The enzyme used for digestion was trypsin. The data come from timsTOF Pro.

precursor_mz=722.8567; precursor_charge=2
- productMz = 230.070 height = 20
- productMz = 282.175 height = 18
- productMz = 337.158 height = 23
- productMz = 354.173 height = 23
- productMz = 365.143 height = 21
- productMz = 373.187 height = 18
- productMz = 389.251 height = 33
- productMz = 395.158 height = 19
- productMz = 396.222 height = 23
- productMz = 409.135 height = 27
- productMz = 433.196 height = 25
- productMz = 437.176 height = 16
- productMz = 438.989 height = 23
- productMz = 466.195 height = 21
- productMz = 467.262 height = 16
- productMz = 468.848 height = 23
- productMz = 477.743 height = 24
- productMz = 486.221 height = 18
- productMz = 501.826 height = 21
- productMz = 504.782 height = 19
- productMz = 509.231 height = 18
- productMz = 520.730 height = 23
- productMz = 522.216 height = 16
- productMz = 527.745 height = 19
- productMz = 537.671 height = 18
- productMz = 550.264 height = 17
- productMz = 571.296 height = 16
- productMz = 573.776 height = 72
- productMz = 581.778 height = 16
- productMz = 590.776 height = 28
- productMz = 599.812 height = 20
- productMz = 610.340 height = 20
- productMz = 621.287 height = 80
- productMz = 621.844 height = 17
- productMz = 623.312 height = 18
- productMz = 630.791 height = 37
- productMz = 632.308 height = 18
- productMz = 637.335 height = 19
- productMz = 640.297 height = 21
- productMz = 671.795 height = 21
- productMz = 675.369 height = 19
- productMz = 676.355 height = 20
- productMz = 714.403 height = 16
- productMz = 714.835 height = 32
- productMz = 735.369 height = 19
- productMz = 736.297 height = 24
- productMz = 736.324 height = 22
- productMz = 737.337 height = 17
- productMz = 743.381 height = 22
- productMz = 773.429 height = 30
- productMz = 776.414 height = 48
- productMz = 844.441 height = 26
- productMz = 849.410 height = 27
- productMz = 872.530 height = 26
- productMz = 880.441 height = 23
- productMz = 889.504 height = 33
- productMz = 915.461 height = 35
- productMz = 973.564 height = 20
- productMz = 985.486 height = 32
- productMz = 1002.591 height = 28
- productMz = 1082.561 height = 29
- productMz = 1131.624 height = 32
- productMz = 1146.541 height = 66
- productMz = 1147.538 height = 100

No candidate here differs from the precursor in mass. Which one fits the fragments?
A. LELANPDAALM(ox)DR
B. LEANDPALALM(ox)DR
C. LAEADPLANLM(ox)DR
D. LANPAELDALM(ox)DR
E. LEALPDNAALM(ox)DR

The peptide is LANPAELDALM(ox)DR (D).

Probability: 99%
Labelled peaks: 396.222 = b4, 437.176 = y3, 467.262 = b5, 550.264 = y4, 573.776 = y10^2, 630.791 = y11^2, 736.324 = y6, 849.410 = y7, 985.486 = y9-CH4SO, 1146.541 = y10